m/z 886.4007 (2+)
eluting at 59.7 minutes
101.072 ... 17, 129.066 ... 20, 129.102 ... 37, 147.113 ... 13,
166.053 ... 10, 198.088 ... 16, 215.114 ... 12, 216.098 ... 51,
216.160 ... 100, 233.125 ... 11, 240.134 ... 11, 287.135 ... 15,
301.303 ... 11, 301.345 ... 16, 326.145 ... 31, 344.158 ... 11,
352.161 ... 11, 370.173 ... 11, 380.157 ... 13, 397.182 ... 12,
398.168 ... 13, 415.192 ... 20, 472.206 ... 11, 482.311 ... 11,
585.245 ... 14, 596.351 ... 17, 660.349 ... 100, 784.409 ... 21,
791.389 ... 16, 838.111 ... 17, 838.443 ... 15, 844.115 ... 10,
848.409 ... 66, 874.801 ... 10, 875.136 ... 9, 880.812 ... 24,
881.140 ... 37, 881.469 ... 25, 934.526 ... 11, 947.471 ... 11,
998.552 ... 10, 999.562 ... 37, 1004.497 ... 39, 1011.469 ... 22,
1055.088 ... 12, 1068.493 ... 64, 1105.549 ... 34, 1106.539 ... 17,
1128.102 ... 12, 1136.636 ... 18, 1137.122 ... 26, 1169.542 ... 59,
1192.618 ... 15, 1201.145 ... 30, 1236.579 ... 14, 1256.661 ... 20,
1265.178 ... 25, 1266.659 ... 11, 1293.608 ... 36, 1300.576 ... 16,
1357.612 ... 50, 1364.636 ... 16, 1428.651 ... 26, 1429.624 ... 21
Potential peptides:
#1 GASQAGMTGYGMPRQIM[Oxidation] (firm)
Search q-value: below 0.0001; Precursor neutral mass: 1770.787 Da
Ions assigned:
660.349  y5
848.409  y7
1068.493  y9
1169.542  y10
216.098  b3
1357.612  y12
1004.497  y9-CH4SO
1293.608  y12-CH4SO
1105.549  y10-CH4SO
326.145  b4-H2O
1428.651  y13
1011.469  y8
784.409  y7-CH4SO
415.192  b5
129.066  b2
596.351  y5-CH4SO
101.072  a2
1364.636  y13-CH4SO
198.088  b3-H2O
791.389  y6
1300.576  y11
287.135  internal ASQ
1236.579  y11-CH4SO
585.245  b7-H2O
398.168  b5-NH3
397.182  b5-H2O
344.158  b4
947.471  y8-CH4SO
166.053  y1

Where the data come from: This one is from Mus musculus. Experimental condition: strain: C57BL/10J; extract: SDS lysate, MED FASP LysC and trypsin digest. Proteins were proteolysed with trypsin. Acquisition details: instrument Q Exactive HF, fragmentation HCD.